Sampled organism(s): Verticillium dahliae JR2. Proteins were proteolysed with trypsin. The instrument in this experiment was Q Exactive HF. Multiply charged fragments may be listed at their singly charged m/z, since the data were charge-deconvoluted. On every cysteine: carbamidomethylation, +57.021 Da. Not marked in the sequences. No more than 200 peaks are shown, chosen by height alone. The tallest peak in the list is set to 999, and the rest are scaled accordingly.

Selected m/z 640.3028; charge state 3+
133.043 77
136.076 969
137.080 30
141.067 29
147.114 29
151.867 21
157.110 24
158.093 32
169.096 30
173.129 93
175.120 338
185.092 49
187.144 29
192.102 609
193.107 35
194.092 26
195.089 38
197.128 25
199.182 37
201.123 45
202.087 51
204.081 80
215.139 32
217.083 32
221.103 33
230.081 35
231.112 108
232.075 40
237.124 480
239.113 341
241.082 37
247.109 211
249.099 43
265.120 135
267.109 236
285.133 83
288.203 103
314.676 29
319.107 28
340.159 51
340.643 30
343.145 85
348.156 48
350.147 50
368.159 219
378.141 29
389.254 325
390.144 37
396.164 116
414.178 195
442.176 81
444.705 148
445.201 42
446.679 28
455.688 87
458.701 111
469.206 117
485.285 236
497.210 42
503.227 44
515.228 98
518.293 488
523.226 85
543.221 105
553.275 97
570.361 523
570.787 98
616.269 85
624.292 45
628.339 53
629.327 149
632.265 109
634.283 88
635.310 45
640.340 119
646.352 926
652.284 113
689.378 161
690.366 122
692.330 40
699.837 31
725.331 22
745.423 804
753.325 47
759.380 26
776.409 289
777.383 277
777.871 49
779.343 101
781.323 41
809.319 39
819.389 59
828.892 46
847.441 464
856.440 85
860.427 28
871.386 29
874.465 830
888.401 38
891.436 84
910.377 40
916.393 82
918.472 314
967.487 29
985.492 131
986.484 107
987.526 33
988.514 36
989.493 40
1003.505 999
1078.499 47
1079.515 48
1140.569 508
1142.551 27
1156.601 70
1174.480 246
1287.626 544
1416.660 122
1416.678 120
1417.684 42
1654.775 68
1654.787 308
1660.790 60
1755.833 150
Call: YTTHEFHEEVQETLR (prob. 99%)
Mods: none | Intensity explained: 66% | Protein match: Cytochrome b-c1 complex subunit 2, mitochondrial (BJF96_g4910, A0A2J8D2Q4) | Position in protein: 144-158 | Protein's organism: Verticillium dahliae | Residues the ladder does not order: none
Assignments: 175.12 = y1; 288.20 = y2; 389.25 = y3; 518.29 = y4; 646.35 = y5; 745.42 = y6; 874.47 = y7; 1003.51 = y8; 1140.57 = y9; 570.79 = y9^2+; 1287.63 = y10; 1416.68 = y11; 777.38 = y12^2+; 1654.79 = y13; 1755.83 = y14; 265.12 = b2; 503.23 = b4; 632.27 = b5; 779.34 = b6; 916.39 = b7; 458.70 = b7^2+; 523.23 = b8^2+; 1174.48 = b9; 157.11 = y1-H2O; 158.09 = y1-NH3; 628.34 = y5-H2O; 629.33 = y5-NH3; 314.68 = y5-H2O^2+; 856.44 = y7-H2O; 985.49 = y8-H2O; 635.31 = y10-H2O^2+; 699.84 = y11-H2O^2+; 819.39 = y13-NH3^2+; 247.11 = b2-H2O; 348.16 = b3-H2O; 237.12 = a2; 888.40 = a7; 187.14 = int. TL-CO; 197.13 = int. TL-H2O; 215.14 = int. TL; 221.10 = int. TH-H2O; 239.11 = int. TH; 249.10 = int. HE-H2O; 267.11 = int. HE; 285.13 = int. FH; 350.15 = int. THE-H2O; 368.16 = int. THE; 414.18 = int. HEF; 469.21 = int. TTHE; 515.23 = int. THEF; 543.22 = int. EFHE; 136.08 = Y immonium; 137.08 = Y immonium isotope; 1417.68 = y11 isotope